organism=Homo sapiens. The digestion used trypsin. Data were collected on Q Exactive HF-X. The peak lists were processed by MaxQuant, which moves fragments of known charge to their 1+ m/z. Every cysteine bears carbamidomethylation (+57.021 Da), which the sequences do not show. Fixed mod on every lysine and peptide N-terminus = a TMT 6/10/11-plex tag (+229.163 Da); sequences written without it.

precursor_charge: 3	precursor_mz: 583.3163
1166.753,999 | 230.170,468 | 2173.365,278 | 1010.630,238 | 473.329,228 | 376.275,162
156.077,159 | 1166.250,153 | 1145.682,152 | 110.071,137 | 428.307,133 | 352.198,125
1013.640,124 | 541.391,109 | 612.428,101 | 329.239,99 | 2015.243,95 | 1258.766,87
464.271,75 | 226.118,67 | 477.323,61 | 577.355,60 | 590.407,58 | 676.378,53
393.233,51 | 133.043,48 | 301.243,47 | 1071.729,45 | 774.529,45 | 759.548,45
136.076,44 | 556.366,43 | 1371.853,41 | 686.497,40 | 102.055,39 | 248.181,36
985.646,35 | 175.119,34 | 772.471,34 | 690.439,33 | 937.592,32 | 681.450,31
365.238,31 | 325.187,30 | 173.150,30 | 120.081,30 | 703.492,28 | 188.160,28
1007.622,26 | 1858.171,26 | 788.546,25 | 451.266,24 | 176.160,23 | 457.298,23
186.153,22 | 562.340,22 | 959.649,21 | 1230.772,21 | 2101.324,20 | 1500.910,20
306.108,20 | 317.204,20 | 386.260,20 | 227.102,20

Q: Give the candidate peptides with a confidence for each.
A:
1. VVIACEGNPQVPVH | 99%

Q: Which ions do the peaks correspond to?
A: y1 (156.077), y3 (352.198), y4 (451.266), y6 (676.378), b1 (329.239), b2 (428.307), b3 (541.391), b4 (612.428), a1 (301.243), imm(E) (102.055), imm(H) (110.071), imm(C(cam)) (133.043), intact tag (230.170)

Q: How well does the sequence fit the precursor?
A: Expected m/z 583.3169; deviation -1.1 ppm.

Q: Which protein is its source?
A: Ribonuclease 4 (RNASE4, P34096), residues 131 to 144.